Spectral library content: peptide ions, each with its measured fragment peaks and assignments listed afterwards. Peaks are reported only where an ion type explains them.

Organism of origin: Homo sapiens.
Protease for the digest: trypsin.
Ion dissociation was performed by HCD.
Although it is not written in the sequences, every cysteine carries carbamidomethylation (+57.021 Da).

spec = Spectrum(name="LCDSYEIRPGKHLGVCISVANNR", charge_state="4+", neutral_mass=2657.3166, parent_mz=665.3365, mz=[133.043,136.076,171.113,175.119,246.127,251.150,274.122,276.065,363.097,474.242,573.312,660.343,670.348,728.857,757.401,773.428,795.739,849.086,889.487,933.457,946.033,1010.553,1032.523,1089.548,1092.088,1202.632], I=[20.31,29.96,12.82,19.56,24.27,11.11,23.02,20.39,14.79,43.97,29.17,100.00,21.67,14.10,17.53,45.95,33.42,44.14,11.11,69.43,14.48,15.77,21.84,86.72,12.77,37.77], annotation=["imm(C(cam))","imm(Y)","internal LG","y1","a2","internal HL","b2","internal CD","internal CDS","y4","y5","y6","y12++","b12++","y20+++","y7","y21+++","y22+++","y16++","y8","y17++","y18++","y9","y10","y19++","y11"])
How sure: confident, 99%

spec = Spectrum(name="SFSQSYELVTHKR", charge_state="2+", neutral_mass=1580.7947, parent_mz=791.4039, mz=[175.120,207.113,235.107,441.765,541.320,640.393,674.354,753.474,882.521,1045.582,1132.605], I=[12.44,100.00,31.50,15.96,74.44,18.32,74.77,73.61,34.44,71.02,71.71], annotation=["y1","a2","b2","y7++","y4","y5","y11++","y6","y7","y8","y9"])
How sure: confident, 99%

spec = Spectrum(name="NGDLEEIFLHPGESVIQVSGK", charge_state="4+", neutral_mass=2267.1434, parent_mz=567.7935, mz=[101.071,102.055,110.072,120.081,129.102,130.086,147.112,172.071,201.123,204.134,215.139,229.118,242.151,243.135,250.644,251.149,259.650,270.070,273.156,287.098,291.166,316.192,371.157,390.234,398.218,400.182,464.759,500.283,501.268,529.222,631.381,658.266,749.407,749.907,760.851,771.350,928.505], I=[17.85,26.08,32.91,77.56,34.79,17.41,23.99,66.17,38.52,35.56,19.26,23.95,26.24,16.33,8.39,15.55,13.90,13.01,8.61,86.95,100.00,22.09,7.55,82.64,29.71,23.05,7.34,18.89,75.43,13.39,65.92,15.06,29.65,30.59,8.63,14.66,22.35], annotation=["imm(Q)","imm(E)","imm(H)","imm(F)","y1-H2O","y1-NH3","y1","b2","internal DL-CO","y2","internal LE-CO","internal DL","internal IQ","internal LE","y5-H2O++","internal LH","y5++","b3-NH3","y3-H2O","b3","y3","y6++","internal PGES","y4","internal FLH","b4","y9-H2O++","y5-H2O","y5-NH3","b5","y6","b6","y14++","y14++ M+1","b14-H2O++","b7","y9-H2O"])
How sure: confident, 99%

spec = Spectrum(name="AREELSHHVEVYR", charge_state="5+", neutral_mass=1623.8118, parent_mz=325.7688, mz=[110.071,112.087,136.075,157.108,158.092,175.119,209.139,211.118,225.098,228.145,237.134,275.124,286.150,320.826,321.155,338.181,344.144,357.187,362.155,392.708,397.184,401.713,403.199,415.192,437.252,458.233,468.220,470.242,471.730,480.735,486.230,504.751,513.758,530.269,548.282,566.291,594.791,665.361,668.332,795.403,802.419,805.393,823.404], I=[61.82,7.23,28.00,4.41,6.72,38.04,3.65,20.73,12.08,10.77,3.86,3.64,5.42,4.16,16.55,100.00,5.93,5.47,6.43,4.34,4.43,9.44,3.82,10.93,27.69,5.57,3.69,9.41,11.76,36.33,14.99,4.30,12.44,8.82,18.75,16.33,4.57,12.45,4.47,3.97,13.48,13.39,36.87], annotation=["imm(H)","imm(R-NH3)","imm(Y)","y1-H2O","y1-NH3","y1","internal HV-CO","b2-NH3","internal SH","b2","internal HV","internal HH","internal RE","b8+++","y2-NH3","y2","internal SHH-H2O","b3","internal SHH","y6-H2O++","internal REE-H2O","y6++","b7-H2O++","internal REE","y3","a4","b4-H2O","y7++","b8-H2O++","b8++","b4","y8-H2O++","y8++","b9++","y4-H2O","y4","b10++","y5","b6-H2O","a7","y6","b7-H2O","b7"])
How sure: confident, 99%